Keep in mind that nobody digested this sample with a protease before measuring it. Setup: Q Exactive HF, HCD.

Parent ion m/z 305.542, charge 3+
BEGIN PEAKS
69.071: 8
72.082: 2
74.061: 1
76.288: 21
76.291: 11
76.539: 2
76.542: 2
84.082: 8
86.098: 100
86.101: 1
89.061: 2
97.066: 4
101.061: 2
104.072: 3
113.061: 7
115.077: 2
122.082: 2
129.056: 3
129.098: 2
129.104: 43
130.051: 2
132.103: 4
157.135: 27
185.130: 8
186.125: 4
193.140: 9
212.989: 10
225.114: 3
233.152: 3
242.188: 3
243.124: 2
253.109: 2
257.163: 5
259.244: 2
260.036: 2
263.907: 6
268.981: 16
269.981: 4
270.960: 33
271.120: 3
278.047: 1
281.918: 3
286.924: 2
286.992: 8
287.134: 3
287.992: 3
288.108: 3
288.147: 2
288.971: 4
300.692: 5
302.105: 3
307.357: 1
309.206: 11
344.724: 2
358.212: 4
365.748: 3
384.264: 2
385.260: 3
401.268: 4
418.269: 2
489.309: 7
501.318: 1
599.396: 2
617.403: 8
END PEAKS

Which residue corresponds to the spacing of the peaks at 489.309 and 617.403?
A residue mass of 128.095, that of lysine (K), matches the observed gap of 128.094.

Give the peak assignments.
132.103 = y1+ +L | 233.152 = y2+ +T | 418.269 = y4+ +GK | 489.309 = y5+ +A | 617.403 = y6+ +K | 309.206 = y6++ | 365.748 = y7++ +L | 401.268 = y8++ +A | 185.130 = b2+ +IA | 599.396 = y6-H2O+ | 300.692 = y6-NH3++ | 157.135 = a2+ | 186.125 = GK internal | 242.188 = LK internal | 257.163 = KAG internal | 358.212 = AGKT internal | 384.264 = ALKA internal | 385.260 = KAGK internal | 74.061 = T immonium | 84.082 = K-NH3 immonium | 86.098 = L/I immonium

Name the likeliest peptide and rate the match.
IALKAGKTL
Estimated probability: 99%

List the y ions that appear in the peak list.
y1, y2, y4, y5, y6, y7 and y8.

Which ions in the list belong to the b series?
b2.